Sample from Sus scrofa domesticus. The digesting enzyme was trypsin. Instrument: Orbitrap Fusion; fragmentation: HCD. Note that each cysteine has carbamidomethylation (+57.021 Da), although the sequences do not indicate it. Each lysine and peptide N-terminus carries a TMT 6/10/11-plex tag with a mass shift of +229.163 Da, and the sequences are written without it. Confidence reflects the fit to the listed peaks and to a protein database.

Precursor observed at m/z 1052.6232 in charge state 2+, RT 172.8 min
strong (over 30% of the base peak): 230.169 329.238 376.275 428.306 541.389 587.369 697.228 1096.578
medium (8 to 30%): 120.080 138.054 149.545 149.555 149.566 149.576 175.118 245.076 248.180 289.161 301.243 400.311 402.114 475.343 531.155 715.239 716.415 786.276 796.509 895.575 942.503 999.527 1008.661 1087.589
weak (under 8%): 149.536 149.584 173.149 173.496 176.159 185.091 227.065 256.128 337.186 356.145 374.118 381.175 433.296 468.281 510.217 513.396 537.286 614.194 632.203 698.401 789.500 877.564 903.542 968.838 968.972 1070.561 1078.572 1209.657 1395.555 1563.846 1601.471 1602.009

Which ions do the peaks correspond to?
376.275 y1, 433.296 y2, 587.369 y4, 716.415 y5, 942.503 y7, 999.527 y8, 1096.578 y9, 1209.657 y10, 1563.846 y14, 329.238 b1, 428.306 b2, 541.389 b3, 796.509 b6, 895.575 b7, 1008.661 b8, 1078.572 y9-18, 877.564 b7-18, 301.243 a1, 400.311 a2, 513.396 a3, 256.128 internal PAS, 356.145 internal PEE, 381.175 internal PGPE, 468.281 internal PASVL, 510.217 internal PGPEE, 230.169 tag ion

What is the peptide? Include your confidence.
VVIPASVLPGPEEPGGK
Assignment confidence: very strong, 99%
Competing matches: n/a

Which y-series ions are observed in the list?
y1, y2, y4, y5, y7, y8, y9, y10 and y14.

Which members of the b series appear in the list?
b1, b2, b3, b6, b7 and b8.

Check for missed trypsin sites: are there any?
Missed sites: 0.

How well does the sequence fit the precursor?
Using the theoretical m/z of 1052.6245, one obtains an error of -1.3 ppm.